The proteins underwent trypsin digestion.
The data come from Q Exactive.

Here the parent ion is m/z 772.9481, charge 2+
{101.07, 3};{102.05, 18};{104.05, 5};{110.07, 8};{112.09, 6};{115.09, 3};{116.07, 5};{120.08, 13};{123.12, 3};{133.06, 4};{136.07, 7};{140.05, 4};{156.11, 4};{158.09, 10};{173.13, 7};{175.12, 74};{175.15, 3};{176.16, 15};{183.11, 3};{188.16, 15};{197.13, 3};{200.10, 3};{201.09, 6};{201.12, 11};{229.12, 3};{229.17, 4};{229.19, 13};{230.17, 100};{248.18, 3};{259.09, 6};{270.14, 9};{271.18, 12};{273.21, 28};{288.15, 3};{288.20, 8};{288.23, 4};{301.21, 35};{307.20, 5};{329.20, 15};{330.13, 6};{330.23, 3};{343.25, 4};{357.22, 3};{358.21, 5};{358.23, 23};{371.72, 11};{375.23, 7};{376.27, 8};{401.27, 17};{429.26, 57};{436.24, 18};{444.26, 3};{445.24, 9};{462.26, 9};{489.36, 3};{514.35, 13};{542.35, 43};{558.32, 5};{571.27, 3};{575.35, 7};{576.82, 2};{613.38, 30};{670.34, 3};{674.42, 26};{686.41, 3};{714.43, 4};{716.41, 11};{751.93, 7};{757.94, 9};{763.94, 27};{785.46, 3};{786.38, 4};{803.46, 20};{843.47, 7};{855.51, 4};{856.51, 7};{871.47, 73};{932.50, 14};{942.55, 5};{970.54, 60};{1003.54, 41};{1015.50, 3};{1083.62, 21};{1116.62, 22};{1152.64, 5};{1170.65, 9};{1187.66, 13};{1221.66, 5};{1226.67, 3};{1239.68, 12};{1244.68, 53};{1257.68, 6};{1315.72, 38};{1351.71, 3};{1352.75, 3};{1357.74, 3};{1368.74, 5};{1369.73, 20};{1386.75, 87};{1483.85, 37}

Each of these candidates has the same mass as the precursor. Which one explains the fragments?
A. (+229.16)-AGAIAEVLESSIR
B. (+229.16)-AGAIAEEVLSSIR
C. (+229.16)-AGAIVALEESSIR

Result: B, (+229.16)-AGAIAEEVLSSIR.

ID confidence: 0.99
What each peak is:
y1	175.12
y2	288.20
y3	375.23
y4	462.26
y5	575.35
y6	674.42
y7	803.46
y8	932.50
y9	1003.54
y10	1116.62
y11	1187.66
y12	1244.68
b1	301.21
b2	358.23
b3	429.26
b4	542.35
b5	613.38
b7	871.47
b8	970.54
b9	1083.62
b10	1170.65
b11	1257.68
y1-NH3	158.09
y2-NH3	271.18
y3-H2O	357.22
y3-NH3	358.21
y4-H2O	444.26
y4-NH3	445.24
y5-NH3	558.32
y6-NH3^2	329.20
y7-H2O	785.46
y12-H2O	1226.67
b10-H2O	1152.64
b11-H2O	1239.68
b12-H2O	1352.75
a1	273.21
a2	330.23
a3	401.27
a4	514.35
a7	843.47
a8	942.55
parent-H2O^2	763.94
int(LS-CO)	173.13
int(LS-H2O)	183.11
int(AE)	201.09
int(LS)	201.12
int(EV)	229.12
int(EE)	259.09
int(LSS-H2O)	270.14
int(LSS)	288.15
int(AEE)	330.13
imm. E	102.05
imm. R-NH3	112.09
intact tag	230.17